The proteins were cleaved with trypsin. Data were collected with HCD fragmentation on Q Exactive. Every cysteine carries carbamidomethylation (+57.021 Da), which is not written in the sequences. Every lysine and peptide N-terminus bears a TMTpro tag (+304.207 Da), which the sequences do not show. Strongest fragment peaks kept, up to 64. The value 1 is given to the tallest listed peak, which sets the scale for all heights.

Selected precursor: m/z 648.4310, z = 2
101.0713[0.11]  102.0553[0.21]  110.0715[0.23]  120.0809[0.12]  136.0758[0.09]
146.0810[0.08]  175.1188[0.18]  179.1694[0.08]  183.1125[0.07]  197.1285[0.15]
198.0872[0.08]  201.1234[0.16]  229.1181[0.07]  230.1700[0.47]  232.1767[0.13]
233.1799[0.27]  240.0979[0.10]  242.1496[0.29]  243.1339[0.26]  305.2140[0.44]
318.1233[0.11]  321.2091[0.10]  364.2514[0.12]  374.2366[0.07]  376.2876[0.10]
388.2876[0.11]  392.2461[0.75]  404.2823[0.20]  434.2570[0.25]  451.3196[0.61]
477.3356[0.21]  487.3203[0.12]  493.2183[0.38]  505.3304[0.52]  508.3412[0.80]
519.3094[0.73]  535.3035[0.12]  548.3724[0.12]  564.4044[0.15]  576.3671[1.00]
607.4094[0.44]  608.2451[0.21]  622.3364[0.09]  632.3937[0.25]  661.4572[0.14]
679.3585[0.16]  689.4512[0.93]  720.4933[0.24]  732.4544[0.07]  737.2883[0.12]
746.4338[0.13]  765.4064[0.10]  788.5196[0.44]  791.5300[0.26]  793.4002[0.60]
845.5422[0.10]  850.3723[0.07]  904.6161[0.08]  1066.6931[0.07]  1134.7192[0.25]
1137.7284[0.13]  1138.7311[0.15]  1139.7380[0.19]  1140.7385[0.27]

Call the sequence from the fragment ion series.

A neutral mass of 1294.847 Da follows from the precursor at m/z 648.4310 with charge 2+.

y ladder as read from the C-terminus, with water plus a proton (19.018) as the base:
y1 451.3196: +432.3018 = K(+304.21)
y2 508.3412: +57.0216 = G
y3 607.4094: +99.0682 = V
y4 720.4933: +113.0839 = L/I
y5 791.5300: +71.0367 = A
y6 904.6161: +113.0861 = L/I
MH+ - last y ion: 391.24 = S with the terminal +304.21

b series read N-terminus first; origin at a proton (1.007):
b1 392.2461: +391.2388 = S with the terminal +304.21
b2 505.3304: +113.0843 = L/I
b3 576.3671: +71.0367 = A
b4 689.4512: +113.0841 = L/I
b5 788.5196: +99.0684 = V
b6 845.5422: +57.0226 = G
From the final b ion to the whole peptide (MH+ minus water): 432.30 = K(+304.21)

Assigned peptide SIALVGK, theoretical mass 1294.847 Da. The mass differences alone cannot distinguish L from I.

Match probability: 99%
Fragment assignments:
576.37 → b3
689.45 → b4
508.34 → y2
392.25 → b1
451.32 → y1
505.33 → b2
788.52 → b5
305.21 → cleaved tag
607.41 → y3
791.53 → y5
720.49 → y4
477.34 → a2
661.46 → a4
548.37 → a3
487.32 → b2-18
364.25 → a1
845.54 → b6
904.62 → y6